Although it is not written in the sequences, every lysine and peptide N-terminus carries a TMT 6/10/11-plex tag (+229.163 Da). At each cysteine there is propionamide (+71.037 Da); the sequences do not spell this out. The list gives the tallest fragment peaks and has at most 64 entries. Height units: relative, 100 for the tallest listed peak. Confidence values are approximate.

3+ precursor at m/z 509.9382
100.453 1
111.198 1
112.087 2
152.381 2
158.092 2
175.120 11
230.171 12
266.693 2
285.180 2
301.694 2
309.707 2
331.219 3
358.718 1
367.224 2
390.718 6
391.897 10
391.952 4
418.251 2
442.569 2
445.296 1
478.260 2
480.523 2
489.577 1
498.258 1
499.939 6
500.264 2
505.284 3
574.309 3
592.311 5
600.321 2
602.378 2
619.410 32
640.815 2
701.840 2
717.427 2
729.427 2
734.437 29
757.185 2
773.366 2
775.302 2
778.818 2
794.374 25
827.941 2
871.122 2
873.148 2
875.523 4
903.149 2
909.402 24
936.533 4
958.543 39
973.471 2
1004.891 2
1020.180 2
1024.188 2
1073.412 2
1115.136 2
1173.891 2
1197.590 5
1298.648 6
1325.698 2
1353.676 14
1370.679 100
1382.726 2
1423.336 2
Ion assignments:
175.120 y1 +R
266.693 y2²⁺ +K
619.410 y3 +S
734.437 y4 +D
1197.590 y9
331.219 b1 +T
418.251 b2 +S
505.284 b3 +S
592.311 b4 +S
794.374 b6 +SD
909.402 b7 +D
158.092 y1-NH3
602.378 y3-NH3
301.694 y3-NH3²⁺
358.718 y4-H2O²⁺
574.309 b4-H2O
112.087 imm R-NH3
230.171 tag ion
Plausible peptides:
1. TSSSSDDSKR (99%)
Chemical formula: C55[13C]8H108N16[15N]2O25
Share of listed intensity explained: 39%
Bond coverage: 8 of 9
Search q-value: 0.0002
Protein: Palmitoyltransferase ZDHHC5 (Zdhhc5, Q8VDZ4)
Protein positions: 583-592
Taxon: Mus musculus
Order not shown by the fragments: S5-D6

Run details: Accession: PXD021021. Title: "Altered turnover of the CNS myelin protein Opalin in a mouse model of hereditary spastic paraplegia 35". Derived from Mus musculus. Sample conditions: material: brain myelin; mixed conditions: wild type and FA2H knockout at 6, 13 and 17 months. Enzyme: trypsin. Tandem mass spectra were obtained on LTQ Orbitrap Velos. Fragments with a clear isotope pattern were recalculated as singly charged ions.